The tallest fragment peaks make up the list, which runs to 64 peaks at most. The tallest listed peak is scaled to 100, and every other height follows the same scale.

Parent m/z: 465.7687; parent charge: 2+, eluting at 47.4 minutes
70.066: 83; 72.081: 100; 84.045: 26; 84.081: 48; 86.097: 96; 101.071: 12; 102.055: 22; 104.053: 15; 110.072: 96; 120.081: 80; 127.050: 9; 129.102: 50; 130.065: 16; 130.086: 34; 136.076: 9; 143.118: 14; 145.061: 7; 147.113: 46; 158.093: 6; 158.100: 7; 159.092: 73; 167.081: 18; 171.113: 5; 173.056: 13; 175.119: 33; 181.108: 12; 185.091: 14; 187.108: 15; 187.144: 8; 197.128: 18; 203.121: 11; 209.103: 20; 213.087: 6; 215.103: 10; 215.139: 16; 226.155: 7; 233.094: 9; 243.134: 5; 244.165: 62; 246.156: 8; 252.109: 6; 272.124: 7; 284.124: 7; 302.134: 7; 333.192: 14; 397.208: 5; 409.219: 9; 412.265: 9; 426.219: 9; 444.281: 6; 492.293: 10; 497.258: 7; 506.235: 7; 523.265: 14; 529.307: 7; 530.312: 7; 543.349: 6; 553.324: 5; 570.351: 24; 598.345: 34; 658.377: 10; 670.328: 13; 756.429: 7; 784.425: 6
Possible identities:
- RVVGWWK (85%)
PTMs: none
Precursor error: -0.8 ppm
Intensity explained: 32%
Source protein: RETREG1-3/ARL6IP-like N-terminal reticulon-homology domain-containing protein (A0A8P4K5Q2)
Peak labels:
147.11  y1
333.19  y2
412.27  b4
598.35  b5
784.43  b6
129.10  y1-18
130.09  y1-17
570.35  a5
756.43  a6
72.08  immonium V
84.08  immonium K-17
159.09  immonium W

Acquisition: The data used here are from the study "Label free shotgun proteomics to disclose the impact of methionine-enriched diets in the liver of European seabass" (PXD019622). The sample is from Dicentrarchus labrax. Enzyme: trypsin. The data come from Q Exactive.